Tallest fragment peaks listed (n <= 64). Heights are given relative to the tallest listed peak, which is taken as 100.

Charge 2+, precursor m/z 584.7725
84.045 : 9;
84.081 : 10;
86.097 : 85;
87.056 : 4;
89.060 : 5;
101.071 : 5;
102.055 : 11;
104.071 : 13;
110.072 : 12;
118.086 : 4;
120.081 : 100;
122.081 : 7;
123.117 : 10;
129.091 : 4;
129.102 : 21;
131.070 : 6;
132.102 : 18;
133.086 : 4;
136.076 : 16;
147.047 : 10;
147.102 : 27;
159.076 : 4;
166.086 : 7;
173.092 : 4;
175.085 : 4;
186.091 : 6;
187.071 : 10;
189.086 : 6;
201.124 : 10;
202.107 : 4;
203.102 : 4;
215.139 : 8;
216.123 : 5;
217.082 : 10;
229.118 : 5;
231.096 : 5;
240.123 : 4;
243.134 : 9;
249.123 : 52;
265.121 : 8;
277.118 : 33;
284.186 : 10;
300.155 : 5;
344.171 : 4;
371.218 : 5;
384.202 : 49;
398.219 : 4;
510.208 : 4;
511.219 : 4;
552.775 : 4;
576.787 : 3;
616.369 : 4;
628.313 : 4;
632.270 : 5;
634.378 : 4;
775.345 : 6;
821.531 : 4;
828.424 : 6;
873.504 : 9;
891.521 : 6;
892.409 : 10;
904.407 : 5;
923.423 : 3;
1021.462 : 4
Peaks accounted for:
m/z 84.05: imm(E-H2O)
m/z 86.10: imm(L/I)
m/z 102.06: imm(E)
m/z 110.07: imm(H)
m/z 118.09: y1
m/z 120.08: imm(F)
m/z 201.12: y2-CH4SO
m/z 203.10: TE-CO internal
m/z 231.10: TE internal
m/z 249.12: a2
m/z 265.12: y2
m/z 277.12: b2
m/z 398.22: FLH internal
m/z 632.27: y5
m/z 828.42: y7-CH4SO
m/z 892.41: y7
m/z 904.41: b7
m/z 1021.46: y8
Ranking:
#1 FEFLHTEM[Oxidation]V, 98%
Explained intensity: 49%
Protein's organism: Homo sapiens
Precursor neutral mass: 1167.530 Da
Residues the ladder does not order: F3-L4, H5-E7

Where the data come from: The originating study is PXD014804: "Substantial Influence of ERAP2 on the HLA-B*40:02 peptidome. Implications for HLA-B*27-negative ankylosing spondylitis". Organism: Homo sapiens. Experimental condition: strain: HMy2.C1R transfected with HLA-B*40:02; material: B lymphoblastoid cells; extract: HLA class I-bound peptides (W6/32 immunoaffinity, acid elution). Enzyme: none (no digestion step). For these measurements the instrument was Q Exactive and fragmentation was done by HCD.